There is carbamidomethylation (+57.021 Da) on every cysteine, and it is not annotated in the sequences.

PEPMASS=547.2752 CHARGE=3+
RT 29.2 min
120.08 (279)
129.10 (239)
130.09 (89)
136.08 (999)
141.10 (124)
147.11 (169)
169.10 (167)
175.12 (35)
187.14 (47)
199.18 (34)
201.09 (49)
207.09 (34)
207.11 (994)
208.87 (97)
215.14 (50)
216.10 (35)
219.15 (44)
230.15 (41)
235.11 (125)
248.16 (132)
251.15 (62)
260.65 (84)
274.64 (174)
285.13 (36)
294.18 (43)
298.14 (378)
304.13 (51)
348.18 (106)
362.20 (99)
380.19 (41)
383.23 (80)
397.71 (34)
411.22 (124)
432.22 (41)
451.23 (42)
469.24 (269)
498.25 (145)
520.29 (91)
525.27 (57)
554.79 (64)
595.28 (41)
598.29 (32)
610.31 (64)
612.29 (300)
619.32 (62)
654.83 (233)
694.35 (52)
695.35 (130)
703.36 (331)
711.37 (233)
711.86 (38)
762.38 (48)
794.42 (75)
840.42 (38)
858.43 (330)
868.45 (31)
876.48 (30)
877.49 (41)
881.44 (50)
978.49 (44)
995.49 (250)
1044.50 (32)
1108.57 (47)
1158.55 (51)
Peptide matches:
  AYPAEIHFVSYNTK, probability 99%
Calculated mass: 1638.8042 Da; Precursor error: -0.3 ppm; Backbone bonds with an ion: 12 of 13; Residues the ladder does not order: A1-Y2
Fragment annotation:
120.08 (279) = imm(F)
129.10 (239) = y1-H2O
130.09 (89) = y1-NH3
136.08 (999) = imm(Y)
141.10 (124) = int(PA-CO)
147.11 (169) = y1
169.10 (167) = int(PA)
175.12 (35) = none
187.14 (47) = none
199.18 (34) = none
201.09 (49) = int(AE)
207.09 (34) = none
207.11 (994) = a2
208.87 (97) = none
215.14 (50) = none
216.10 (35) = int(NT)
219.15 (44) = none
230.15 (41) = y2-H2O
235.11 (125) = b2
248.16 (132) = y2
251.15 (62) = int(IH)
260.65 (84) = none
274.64 (174) = none
285.13 (36) = int(HF)
294.18 (43) = none
298.14 (378) = y5-NH3²⁺
304.13 (51) = none
348.18 (106) = none
362.20 (99) = y3
380.19 (41) = int(EIH)
383.23 (80) = none
397.71 (34) = none
411.22 (124) = int(PAEI)
432.22 (41) = none
451.23 (42) = int(AEIH)
469.24 (269) = y12³⁺
498.25 (145) = y8²⁺
520.29 (91) = none
525.27 (57) = y4
554.79 (64) = y9²⁺
595.28 (41) = y5-NH3
598.29 (32) = none
610.31 (64) = y10-H2O²⁺
612.29 (300) = y5
619.32 (62) = y10²⁺
654.83 (233) = y11²⁺
694.35 (52) = y6-NH3
695.35 (130) = int(PAEIHF)
703.36 (331) = y12²⁺
711.37 (233) = y6
711.86 (38) = none
762.38 (48) = none
794.42 (75) = none
840.42 (38) = y7-H2O
858.43 (330) = y7
868.45 (31) = none
876.48 (30) = none
877.49 (41) = none
881.44 (50) = none
978.49 (44) = none
995.49 (250) = y8
1044.50 (32) = none
1108.57 (47) = y9
1158.55 (51) = none

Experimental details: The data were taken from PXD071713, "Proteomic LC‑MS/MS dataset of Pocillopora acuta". Source organism: Pocillopora acuta. Recorded for this sample: material: whole larvae (pool of 10); time: stage 4 settler. Proteolysis: trypsin. Peptides were fragmented with HCD and the spectra were recorded on Q Exactive HF.